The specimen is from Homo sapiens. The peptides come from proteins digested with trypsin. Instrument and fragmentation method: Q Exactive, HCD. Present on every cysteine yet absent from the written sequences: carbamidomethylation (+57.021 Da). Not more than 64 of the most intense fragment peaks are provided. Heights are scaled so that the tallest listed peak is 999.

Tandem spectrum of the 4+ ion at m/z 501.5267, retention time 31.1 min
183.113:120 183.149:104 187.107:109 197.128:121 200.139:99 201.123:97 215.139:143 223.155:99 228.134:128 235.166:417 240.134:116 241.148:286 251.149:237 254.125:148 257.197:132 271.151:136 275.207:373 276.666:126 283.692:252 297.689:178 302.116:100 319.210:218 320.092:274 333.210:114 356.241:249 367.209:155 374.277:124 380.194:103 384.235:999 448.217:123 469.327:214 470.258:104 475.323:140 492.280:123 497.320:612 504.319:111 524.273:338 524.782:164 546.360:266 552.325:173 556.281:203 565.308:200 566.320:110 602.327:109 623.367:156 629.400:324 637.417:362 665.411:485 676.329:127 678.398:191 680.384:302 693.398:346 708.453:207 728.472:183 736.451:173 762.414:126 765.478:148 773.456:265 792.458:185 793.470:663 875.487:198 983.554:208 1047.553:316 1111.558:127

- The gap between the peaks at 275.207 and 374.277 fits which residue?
  gap=99.070; residue=valine (V); residue mass=99.068

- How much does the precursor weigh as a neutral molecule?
  M = (m/z − 1.00728) × 4 = 2002.078 Da.

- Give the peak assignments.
  y2 275.207; y3 374.277; y4 475.323; y5 546.360; y6 693.398; y7 792.458; y8 2+ 470.258; y10 1111.558; y10 2+ 556.281; b2 228.134; b3 384.235; b4 497.320; b5 2+ 297.689; b6 665.411; b6 2+ 333.210; b7 736.451; b8 793.470; y2-H2O 257.197; y6-CH4SO 629.400; y7-CH4SO 728.472; b3-NH3 367.209; b11-NH3 1047.553; b11-NH3 2+ 524.273; a2 200.139; a3 356.241; a4 469.327; a6 637.417; a7 708.453; a8 765.478; TV-H2O internal 183.113; TV internal 201.123; PAA internal 240.134; NR internal 271.151; GDM[Oxidation] internal 320.092

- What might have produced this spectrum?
  LNRLPAAGVGDM[Oxidation]VM[Oxidation]ATVKK
Assignment confidence: 0.99
Runners-up: n/a

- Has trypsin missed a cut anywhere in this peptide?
  2 (after R3 and K18).